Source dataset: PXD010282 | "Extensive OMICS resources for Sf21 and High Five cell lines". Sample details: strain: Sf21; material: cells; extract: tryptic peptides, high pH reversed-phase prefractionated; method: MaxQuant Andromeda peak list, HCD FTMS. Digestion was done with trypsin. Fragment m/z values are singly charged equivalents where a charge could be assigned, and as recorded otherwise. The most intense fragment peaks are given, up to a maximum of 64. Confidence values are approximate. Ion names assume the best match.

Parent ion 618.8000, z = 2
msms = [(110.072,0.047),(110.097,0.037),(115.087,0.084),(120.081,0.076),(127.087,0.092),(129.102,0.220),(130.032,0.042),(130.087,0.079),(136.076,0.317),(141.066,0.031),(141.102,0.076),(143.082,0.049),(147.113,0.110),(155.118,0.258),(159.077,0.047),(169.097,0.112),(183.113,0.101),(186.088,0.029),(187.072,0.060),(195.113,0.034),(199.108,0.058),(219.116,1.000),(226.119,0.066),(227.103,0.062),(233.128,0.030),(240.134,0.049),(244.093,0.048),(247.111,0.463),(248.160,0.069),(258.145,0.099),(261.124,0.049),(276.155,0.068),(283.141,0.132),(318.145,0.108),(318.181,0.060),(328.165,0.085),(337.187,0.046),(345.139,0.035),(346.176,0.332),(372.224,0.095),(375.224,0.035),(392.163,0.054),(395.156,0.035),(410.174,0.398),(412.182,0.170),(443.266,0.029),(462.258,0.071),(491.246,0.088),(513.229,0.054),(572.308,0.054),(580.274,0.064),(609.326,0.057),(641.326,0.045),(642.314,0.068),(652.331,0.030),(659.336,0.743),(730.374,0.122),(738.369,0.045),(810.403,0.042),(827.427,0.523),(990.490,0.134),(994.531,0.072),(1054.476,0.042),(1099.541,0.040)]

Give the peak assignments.
147.113: y1 +K; 248.160: y2 +T; 491.246: y4 +NE; 659.336: y6 +PA; 730.374: y7 +A; 827.427: y8 +P; 990.490: y9 +Y; 247.111: b2 +M[+15.9949]V; 410.174: b3 +Y; 129.102: y1-H2O; 130.087: y1-NH3; 641.326: y6-H2O; 642.314: y6-NH3; 810.403: y8-NH3; 183.113: b2-CH4SO; 346.176: b3-CH4SO; 392.163: b3-H2O; 219.116: a2; 141.102: internal PA-CO; 169.097: internal PA; 186.088: internal AN; 233.128: internal YP-CO; 240.134: internal APA; 244.093: internal NE; 261.124: internal YP; 283.141: internal PAN; 337.187: internal PAPA; 345.139: internal NET; 412.182: internal PANE; 513.229: internal PANET; 580.274: internal PAPANE; 136.076: Imm-Y

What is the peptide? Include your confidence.
M[+15.9949]VYPAPANETK (near certain)

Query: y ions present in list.
y1, y2, y4, y6, y7, y8 and y9.

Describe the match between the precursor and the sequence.
Theoretical m/z = 618.8001, thus error = -0.1 ppm.

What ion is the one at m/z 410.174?
The ion b3 accounts for m/z 410.174: the first 3 residues (MVY), charge 1+.